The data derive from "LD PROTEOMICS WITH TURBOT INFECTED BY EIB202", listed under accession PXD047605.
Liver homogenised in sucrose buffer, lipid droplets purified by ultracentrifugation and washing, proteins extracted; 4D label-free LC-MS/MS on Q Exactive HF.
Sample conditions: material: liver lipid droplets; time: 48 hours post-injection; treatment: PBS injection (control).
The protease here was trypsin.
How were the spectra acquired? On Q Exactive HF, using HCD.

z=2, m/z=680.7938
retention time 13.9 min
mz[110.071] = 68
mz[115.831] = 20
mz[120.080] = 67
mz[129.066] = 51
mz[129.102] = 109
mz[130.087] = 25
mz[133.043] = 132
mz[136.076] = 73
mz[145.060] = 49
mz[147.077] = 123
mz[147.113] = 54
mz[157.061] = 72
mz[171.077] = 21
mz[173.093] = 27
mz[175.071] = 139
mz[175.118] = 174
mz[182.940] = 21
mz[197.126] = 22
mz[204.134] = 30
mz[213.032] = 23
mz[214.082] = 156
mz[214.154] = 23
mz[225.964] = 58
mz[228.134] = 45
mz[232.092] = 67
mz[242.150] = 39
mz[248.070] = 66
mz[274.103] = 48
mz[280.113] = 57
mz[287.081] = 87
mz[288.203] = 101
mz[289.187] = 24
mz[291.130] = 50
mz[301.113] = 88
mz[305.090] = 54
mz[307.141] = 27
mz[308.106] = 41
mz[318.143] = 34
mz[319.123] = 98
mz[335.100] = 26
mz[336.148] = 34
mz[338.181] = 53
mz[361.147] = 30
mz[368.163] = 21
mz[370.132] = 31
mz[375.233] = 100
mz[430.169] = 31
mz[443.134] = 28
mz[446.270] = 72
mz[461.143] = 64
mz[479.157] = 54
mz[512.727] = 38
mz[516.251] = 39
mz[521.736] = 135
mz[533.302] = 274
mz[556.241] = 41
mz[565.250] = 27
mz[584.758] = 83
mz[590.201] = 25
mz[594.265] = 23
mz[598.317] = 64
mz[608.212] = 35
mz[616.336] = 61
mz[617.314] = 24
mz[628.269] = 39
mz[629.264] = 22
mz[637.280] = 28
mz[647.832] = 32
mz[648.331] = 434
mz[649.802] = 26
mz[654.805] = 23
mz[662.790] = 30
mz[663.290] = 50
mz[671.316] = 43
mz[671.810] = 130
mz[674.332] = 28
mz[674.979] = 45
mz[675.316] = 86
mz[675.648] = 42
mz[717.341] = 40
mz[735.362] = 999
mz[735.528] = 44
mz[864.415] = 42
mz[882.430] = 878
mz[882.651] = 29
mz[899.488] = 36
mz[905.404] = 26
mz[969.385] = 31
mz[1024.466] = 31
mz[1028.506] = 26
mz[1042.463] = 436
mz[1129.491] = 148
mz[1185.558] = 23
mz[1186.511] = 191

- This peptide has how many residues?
  13 residues.

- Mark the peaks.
  y1+ +R: 175.118
y2+ +L: 288.203
y3+ +S: 375.233
y4+ +A: 446.270
y5+ +S: 533.302
y6+ +D: 648.331
y7+ +S: 735.362
y8+ +F: 882.430
y9+ +C[+57.0215]: 1042.463
y9++: 521.736
y10+ +S: 1129.491
y10++: 565.250
y11+ +G: 1186.511
y12++ +S: 637.280
b2+ +SS: 175.071
b3+ +G: 232.092
b4+ +S: 319.123
b5+ +C[+57.0215]: 479.157
y7-H2O+: 717.341
y8-H2O+: 864.415
y9-H2O++: 512.727
y10-H2O++: 556.241
y11-H2O++: 584.758
y12-H2O++: 628.269
b2-H2O+: 157.061
b3-H2O+: 214.082
b4-H2O+: 301.113
b5-H2O+: 461.143
b6-H2O+: 608.212
a2+: 147.077
a4+: 291.130
internal SG: 145.060
internal SC[+57.0215]: 248.070
internal DSA: 274.103
internal C[+57.0215]F-CO: 280.113
internal GSC[+57.0215]-H2O: 287.081
internal GSC[+57.0215]: 305.090
internal C[+57.0215]F: 308.106
immonium F: 120.080
immonium C(cam): 133.043

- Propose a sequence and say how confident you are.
  SSGSC[+57.0215]FSDSASLR (near certain, 99%)

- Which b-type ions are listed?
  b2, b3, b4 and b5.